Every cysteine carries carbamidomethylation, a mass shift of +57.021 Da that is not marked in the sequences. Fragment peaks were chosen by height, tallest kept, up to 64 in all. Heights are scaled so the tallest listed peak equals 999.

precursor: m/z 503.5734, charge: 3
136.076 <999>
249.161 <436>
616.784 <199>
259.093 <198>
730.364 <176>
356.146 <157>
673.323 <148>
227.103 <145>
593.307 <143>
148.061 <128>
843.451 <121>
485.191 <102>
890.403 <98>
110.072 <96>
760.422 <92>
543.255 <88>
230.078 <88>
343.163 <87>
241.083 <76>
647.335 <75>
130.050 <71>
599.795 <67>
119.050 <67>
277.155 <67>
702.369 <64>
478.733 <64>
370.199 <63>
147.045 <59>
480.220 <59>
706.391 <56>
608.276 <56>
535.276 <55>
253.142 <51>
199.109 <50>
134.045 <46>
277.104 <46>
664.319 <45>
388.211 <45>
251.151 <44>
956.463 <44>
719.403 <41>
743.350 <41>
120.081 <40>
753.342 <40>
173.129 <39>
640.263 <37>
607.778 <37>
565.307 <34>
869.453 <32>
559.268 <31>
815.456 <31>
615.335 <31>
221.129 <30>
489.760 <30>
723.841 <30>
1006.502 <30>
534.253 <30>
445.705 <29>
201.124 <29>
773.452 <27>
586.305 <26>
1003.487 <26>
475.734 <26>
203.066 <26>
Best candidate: YLDNIHLHPEEE, probability 99%
Error: +2.7 ppm; From protein: UBX domain-containing protein 6 (UBXN6, Q9BZV1); Organism: Homo sapiens; Stretches of unproven order: H8-E10
Peak assignments:
mz,ion
110.072,immonium H
130.050,y1-H2O
136.076,immonium Y
148.061,y1
199.109,int(PE-CO)
227.103,int(PE)
230.078,int(DN)
249.161,a2
251.151,int(IH)
259.093,y2-H2O
277.104,y2
277.155,b2
343.163,int(LDN)
356.146,int(PEE)
388.211,int(HLH)
445.705,y7^2
480.220,int(DNIH)
485.191,y4-H2O
559.268,y9^2
607.778,y10-H2O^2
616.784,y10^2
640.263,y5
664.319,y11-H2O^2
673.323,y11^2
753.342,y6
869.453,b7
890.403,y7
1003.487,y8

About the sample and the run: The material is from Homo sapiens. Fragmented by HCD.